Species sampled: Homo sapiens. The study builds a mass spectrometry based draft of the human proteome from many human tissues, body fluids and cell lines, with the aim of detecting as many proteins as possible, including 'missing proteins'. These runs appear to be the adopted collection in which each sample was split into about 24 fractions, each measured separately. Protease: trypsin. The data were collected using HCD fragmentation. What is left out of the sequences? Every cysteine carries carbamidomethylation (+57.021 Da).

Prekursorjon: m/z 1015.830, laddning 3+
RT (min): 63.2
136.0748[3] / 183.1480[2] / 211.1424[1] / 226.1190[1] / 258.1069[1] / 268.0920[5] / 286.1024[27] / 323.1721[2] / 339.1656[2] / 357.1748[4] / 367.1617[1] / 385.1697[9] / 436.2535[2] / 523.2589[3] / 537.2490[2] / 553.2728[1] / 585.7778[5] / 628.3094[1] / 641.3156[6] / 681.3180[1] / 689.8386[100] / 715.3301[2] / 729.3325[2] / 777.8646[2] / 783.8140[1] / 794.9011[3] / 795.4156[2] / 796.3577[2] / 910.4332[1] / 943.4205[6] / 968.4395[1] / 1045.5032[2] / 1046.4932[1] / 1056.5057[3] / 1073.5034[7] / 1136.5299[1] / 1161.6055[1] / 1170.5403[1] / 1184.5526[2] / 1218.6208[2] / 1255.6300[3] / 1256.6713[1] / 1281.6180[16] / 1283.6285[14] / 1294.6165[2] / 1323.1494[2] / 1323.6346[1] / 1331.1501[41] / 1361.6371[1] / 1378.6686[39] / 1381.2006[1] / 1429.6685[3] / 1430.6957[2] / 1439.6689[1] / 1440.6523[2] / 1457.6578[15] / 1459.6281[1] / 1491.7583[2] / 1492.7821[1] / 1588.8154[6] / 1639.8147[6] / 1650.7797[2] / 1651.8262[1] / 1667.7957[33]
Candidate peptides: {"(+42.01)-ENVPENSRPATGYPLPPQIFNESQYR": "near certain, 99%"}
Modifications: acetylation on the N-terminus | Chemical formula: C135H201N37O44 | Protein match: Adapter SH3BGRL (SH3BGRL, O75368) | Location: 51-76 | Taxon: Homo sapiens | Residues whose order the peaks leave open: E1-N2, P4-R8, P9-A10, T11-Y13, N21-E22, S23-R26
Peak assignments: 553.2728 -> y4+, 796.3577 -> y6+, 943.4205 -> y7+, 1056.5057 -> y8+, 1184.5526 -> y9+, 1281.6180 -> y10+, 641.3156 -> y10++, 1378.6686 -> y11+, 689.8386 -> y11++, 1491.7583 -> y12+, 1588.8154 -> y13+, 794.9011 -> y13++, 1331.1501 -> y23++, 286.1024 -> b2+, 385.1697 -> b3+, 968.4395 -> b8+, 1136.5299 -> b10+, 1457.6578 -> b13+, 729.3325 -> b13++, 777.8646 -> b14++, 1667.7957 -> b15+, 1361.6371 -> y11-NH3+, 681.3180 -> y11-NH3++, 268.0920 -> b2-H2O+, 367.1617 -> b3-H2O+, 1650.7797 -> b15-NH3+, 258.1069 -> a2+, 357.1748 -> a3+, 1429.6685 -> a13+, 183.1480 -> internal PL-CO, 211.1424 -> internal PL, 226.1190 -> internal PQ, 323.1721 -> internal PPQ, 436.2535 -> internal LPPQ, 136.0748 -> Y immonium